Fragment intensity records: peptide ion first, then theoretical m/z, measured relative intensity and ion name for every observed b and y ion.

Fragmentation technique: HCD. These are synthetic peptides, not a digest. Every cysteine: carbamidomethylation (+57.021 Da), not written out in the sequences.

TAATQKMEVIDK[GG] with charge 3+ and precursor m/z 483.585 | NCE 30
173.092 100 b_2
244.129 18 b_3
245.137 5 y_3 2+
261.156 58 y_1
345.177 4 b_4
366.689 1 b_7 2+
376.183 82 y_2
431.210 7 b_8 2+
473.235 6 b_5
480.745 4 b_9 2+
489.267 31 y_3
537.287 2 b_10 2+
552.790 2 y_8 2+
588.335 9 y_4
601.330 21 b_6
603.313 11 y_9 2+
638.832 16 y_10 2+
674.350 4 y_11 2+
732.371 6 b_7
848.418 3 y_6
861.413 21 b_8
960.482 13 b_9
976.513 6 y_7
1104.572 2 y_8

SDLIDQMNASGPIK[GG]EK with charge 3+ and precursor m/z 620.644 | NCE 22
147.113 3 y_1
203.066 20 b_2
276.155 4 y_2
316.150 39 b_3
364.719 9 y_5 2+
393.229 6 y_6 2+
429.234 12 b_4
436.745 6 y_7 2+
472.264 4 y_8 2+
518.293 8 y_3
529.285 4 y_9 2+
544.261 2 b_5
594.806 9 y_10 2+
631.377 1 y_4
658.835 10 y_11 2+
672.320 3 b_6
716.348 100 y_12 2+
728.430 12 y_5
772.891 77 y_13 2+
785.452 19 y_6
803.360 4 b_7
829.433 46 y_14 2+
872.484 19 y_7
886.946 5 y_15 2+
917.403 3 b_8
943.521 9 y_8
988.440 2 b_9
1057.564 7 y_9
1188.604 4 y_10

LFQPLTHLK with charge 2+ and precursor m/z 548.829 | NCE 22
147.113 2 y_1
260.197 2 y_2
261.160 32 b_2
389.218 40 b_3
397.256 2 y_3
418.753 22 y_7 2+
492.287 14 y_8 2+
498.303 4 y_4
611.388 2 y_5
708.440 100 y_6
836.499 20 y_7
950.546 2 b_8
983.567 2 y_8

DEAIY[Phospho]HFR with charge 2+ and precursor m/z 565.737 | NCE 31
175.119 13 y_1
245.077 73 b_2
316.114 49 b_3
322.187 18 y_2
351.642 13 y_4 2+
408.184 30 y_5 2+
429.198 3 b_4
443.702 75 y_6 2+
459.246 27 y_3
508.223 9 y_7 2+
672.228 1 b_5
702.276 100 y_4
809.287 2 b_6
815.360 50 y_5
886.397 54 y_6
956.355 1 b_7

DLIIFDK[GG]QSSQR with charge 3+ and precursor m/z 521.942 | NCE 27
175.119 6 y_1
229.118 57 b_2
303.178 3 y_2
342.202 24 b_3
390.210 12 y_3
424.223 12 y_6 2+
455.286 3 b_4
477.242 32 y_4
481.736 18 y_7 2+
555.270 100 y_8 2+
605.300 25 y_5
611.812 96 y_9 2+
668.354 52 y_10 2+
847.438 9 y_6
962.465 25 y_7
1109.533 24 y_8

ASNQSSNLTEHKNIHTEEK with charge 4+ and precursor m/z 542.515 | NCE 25
147.113 4 y_1
159.076 28 b_2
276.155 9 y_2
401.178 4 b_4
506.246 6 y_4
531.606 8 y_13 3+
560.616 42 y_14 3+
568.296 11 y_9 2+
589.627 100 y_15 3+
632.313 26 y_16 3+
632.818 4 y_10 2+
670.328 47 y_17 3+
674.315 11 b_18 3+
683.341 15 y_11 2+
699.338 12 y_18 3+
739.884 11 y_12 2+
796.905 15 y_13 2+
840.421 16 y_14 2+
883.937 43 y_15 2+

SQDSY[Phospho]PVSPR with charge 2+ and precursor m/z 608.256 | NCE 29
175.119 1 y_1
216.098 38 b_2
272.172 14 y_2
278.166 1 y_5 2+
331.125 17 b_3
359.204 13 y_3
399.681 1 y_6 2+
418.157 2 b_4
443.197 3 y_7 2+
458.272 2 y_4
500.710 4 y_8 2+
555.325 69 y_5
564.740 3 y_9 2+
661.187 3 b_5
798.355 16 y_6
885.387 37 y_7
1000.414 100 y_8

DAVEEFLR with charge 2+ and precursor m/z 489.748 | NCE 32
175.119 14 y_1
187.071 33 b_2
286.140 6 b_3
288.203 5 y_2
396.716 1 y_6 2+
435.271 17 y_3
564.314 41 y_4
693.357 100 y_5
792.425 38 y_6

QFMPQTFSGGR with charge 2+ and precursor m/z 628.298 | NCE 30
175.119 3 y_1
276.134 31 b_2
289.162 2 y_3
376.194 8 y_4
407.175 17 b_3
425.214 35 y_8 2+
490.735 4 y_9 2+
523.262 7 y_5
624.310 17 y_6
752.369 11 y_7
849.421 100 y_8
980.462 37 y_9
1127.530 4 y_10

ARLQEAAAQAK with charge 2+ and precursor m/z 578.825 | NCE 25
147.113 64 y_1
218.150 88 y_2
346.208 21 y_3
370.706 10 b_7 2+
406.225 50 b_8 2+
417.246 19 y_4
470.254 43 b_9 2+
505.773 33 b_10 2+
559.320 29 y_6
598.331 33 b_5
669.368 19 b_6
740.405 55 b_7
811.442 57 b_8
929.505 10 y_9
939.501 100 b_9
1010.538 83 b_10

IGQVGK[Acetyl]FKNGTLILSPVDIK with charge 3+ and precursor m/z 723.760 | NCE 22
147.113 6 y_1
260.197 9 y_2
299.171 13 b_3
398.240 9 b_4
499.318 9 y_9 2+
571.345 34 y_5
586.825 56 b_11 2+
625.367 11 b_6
643.367 75 b_12 2+
658.377 78 y_6
699.909 80 b_13 2+
756.451 49 b_14 2+
771.461 100 y_7
772.435 16 b_7
772.956 30 y_14 2+
799.967 30 b_15 2+
884.545 63 y_8
886.519 91 y_16 2+
936.054 50 y_17 2+
997.629 32 y_9
1028.594 15 y_19 2+
1172.642 11 b_11
1285.726 10 b_12

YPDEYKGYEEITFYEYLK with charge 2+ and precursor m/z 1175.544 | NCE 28
147.113 14 y_1
260.197 30 y_2
376.150 11 b_3
423.260 57 y_3
505.193 74 b_4
552.303 32 y_4
668.256 57 b_5
715.366 41 y_5
796.351 100 b_6
818.364 10 b_13 2+
841.919 14 y_13 2+
853.373 36 b_7
862.435 26 y_6
923.451 38 y_14 2+
963.482 60 y_7
964.417 66 b_15 2+
987.972 41 y_15 2+
1016.436 30 b_8
1045.486 58 y_16 2+
1045.949 63 b_16 2+
1094.012 58 y_17 2+
1102.491 12 b_17 2+
1145.479 29 b_9
1205.609 15 y_9
1334.651 34 y_10
1497.715 16 y_11
1554.736 73 y_12